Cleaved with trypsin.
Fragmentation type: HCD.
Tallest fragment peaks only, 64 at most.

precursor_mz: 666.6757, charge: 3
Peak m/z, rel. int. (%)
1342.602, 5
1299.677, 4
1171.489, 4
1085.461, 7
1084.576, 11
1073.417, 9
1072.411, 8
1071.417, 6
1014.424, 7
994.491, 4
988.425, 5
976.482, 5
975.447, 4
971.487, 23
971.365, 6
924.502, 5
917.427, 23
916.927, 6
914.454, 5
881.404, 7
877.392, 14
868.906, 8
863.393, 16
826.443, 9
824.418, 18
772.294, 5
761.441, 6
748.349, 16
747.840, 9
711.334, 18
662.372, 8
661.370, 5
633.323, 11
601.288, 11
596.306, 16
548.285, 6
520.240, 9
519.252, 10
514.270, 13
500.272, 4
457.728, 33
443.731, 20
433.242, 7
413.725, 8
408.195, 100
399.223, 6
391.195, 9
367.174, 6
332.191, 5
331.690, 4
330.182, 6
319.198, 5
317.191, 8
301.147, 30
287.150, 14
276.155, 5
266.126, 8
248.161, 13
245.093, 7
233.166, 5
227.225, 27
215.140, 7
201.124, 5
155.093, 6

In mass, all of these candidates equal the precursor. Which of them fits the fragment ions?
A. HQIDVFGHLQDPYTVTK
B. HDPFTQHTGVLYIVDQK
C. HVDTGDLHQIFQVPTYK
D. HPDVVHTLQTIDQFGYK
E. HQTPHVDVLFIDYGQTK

E
Series b and y, matched ions: 2 for A, 1 for B, 0 for C, 3 for D and 15 for E.

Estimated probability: 99%
Annotated peaks: 248.161 is y2, 266.126 is b2, 301.147 is b5++, 367.174 is b3, 408.195 is b7++, 433.242 is y4, 457.728 is b8++, 514.270 is b9++, 548.285 is internal PHVDV, 596.306 is y5, 601.288 is b5, 661.370 is internal PHVDVL, 711.334 is y6, 824.418 is y7, 914.454 is b8, 971.487 is y8, 1084.576 is y9